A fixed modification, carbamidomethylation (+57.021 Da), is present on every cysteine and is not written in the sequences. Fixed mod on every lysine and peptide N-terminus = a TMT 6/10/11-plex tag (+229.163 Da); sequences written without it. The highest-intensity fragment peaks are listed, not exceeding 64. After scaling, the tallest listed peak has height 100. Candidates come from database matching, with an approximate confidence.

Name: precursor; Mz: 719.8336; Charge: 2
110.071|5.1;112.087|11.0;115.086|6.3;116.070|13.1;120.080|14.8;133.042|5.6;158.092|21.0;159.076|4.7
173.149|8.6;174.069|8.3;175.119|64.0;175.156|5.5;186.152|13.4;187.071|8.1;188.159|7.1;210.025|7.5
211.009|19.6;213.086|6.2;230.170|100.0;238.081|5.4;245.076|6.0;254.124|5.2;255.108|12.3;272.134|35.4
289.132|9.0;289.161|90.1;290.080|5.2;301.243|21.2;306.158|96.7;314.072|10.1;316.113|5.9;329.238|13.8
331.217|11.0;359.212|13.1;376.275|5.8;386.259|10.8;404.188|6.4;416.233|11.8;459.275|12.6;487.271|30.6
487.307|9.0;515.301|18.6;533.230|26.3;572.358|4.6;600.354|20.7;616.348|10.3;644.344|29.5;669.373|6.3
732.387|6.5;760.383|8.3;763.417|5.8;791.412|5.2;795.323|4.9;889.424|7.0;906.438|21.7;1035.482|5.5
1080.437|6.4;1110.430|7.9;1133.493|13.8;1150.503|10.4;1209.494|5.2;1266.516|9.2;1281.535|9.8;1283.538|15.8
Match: VGEEFDEDNR, probability 99%
Modified residues: only the fixed ones; Molecular formula: C57[13C]4H92N15[15N]O24; Monoisotopic mass: 1437.6575 Da; Error: -3.4 ppm; Matched intensity: 56%; Backbone bonds with an ion: 9 of 9; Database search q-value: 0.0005; Protein match: Retinoid-binding protein 7 (RBP7, Q96R05); Species: Homo sapiens; Measured neutral mass: 1437.653 Da
Marked peaks:
m/z 230.170: tag ion
m/z 289.161: y2
m/z 175.119: y1
m/z 272.134: y2-NH3
m/z 644.344: b4
m/z 533.230: y4
m/z 906.438: b6
m/z 301.243: a1
m/z 158.092: y1-NH3
m/z 515.301: b3
m/z 120.080: F immonium
m/z 329.238: b1
m/z 112.087: R-NH3 immonium
m/z 386.259: b2
m/z 1150.503: b8
m/z 616.348: a4
m/z 487.307: a3
m/z 187.071: int GE
m/z 1110.430: y9
m/z 404.188: y3
m/z 245.076: int DE
m/z 316.113: int GEE
m/z 763.417: a5
m/z 1035.482: b7
m/z 791.412: b5
m/z 795.323: y6
m/z 159.076: int GE-CO

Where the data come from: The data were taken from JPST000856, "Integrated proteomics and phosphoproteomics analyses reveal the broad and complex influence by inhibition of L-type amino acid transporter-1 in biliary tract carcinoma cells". Origin (species): Homo sapiens. Protein digestion was performed with trypsin. The experiment used Q Exactive as its mass spectrometer.